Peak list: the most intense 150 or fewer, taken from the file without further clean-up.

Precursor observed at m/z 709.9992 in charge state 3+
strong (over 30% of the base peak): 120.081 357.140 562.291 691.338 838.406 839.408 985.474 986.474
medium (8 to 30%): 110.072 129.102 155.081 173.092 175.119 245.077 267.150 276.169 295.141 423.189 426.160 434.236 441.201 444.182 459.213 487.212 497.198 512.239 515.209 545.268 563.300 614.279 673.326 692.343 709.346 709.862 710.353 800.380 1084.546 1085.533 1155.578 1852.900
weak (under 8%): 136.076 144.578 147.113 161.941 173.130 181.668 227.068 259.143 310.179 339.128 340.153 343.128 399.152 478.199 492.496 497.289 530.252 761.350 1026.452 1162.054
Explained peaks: immonium F (120.081), int. PG (155.081), int. TA (173.092), y1 (175.119), b2-H2O (227.068), b2 (245.077), y2-NH3 (259.143), y2 (276.169), b3-H2O (340.153), int. PGSD (357.140), y4 (434.236), b4-H2O (441.201), b4 (459.213), b5-H2O (512.239), int. PGSDSA (515.209), b5 (530.252), y5-NH3 (545.268), y5 (562.291), y6-H2O (673.326), y6 (691.338), y6 iso1 (692.343), y7 (838.406), y7 iso1 (839.408), y8 (985.474), y8 iso1 (986.474), y9 (1084.546), y10 (1155.578)
Ranking: {"EN[Deamidated]LTAPGSDSAVFFEQGTTR": "95%"}
Modified residues: deamidation on N2; Formula: C91H138N24O35; Cleavages seen: 12 of 19; Taxon: Homo sapiens

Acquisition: Derived from Homo sapiens. Recorded for this sample: material: urine; method: Orbitrap Exploris 480, FAIMS 3 compensation voltages, 180 min gradient. Protease: trypsin. Fragmentation mode: HCD.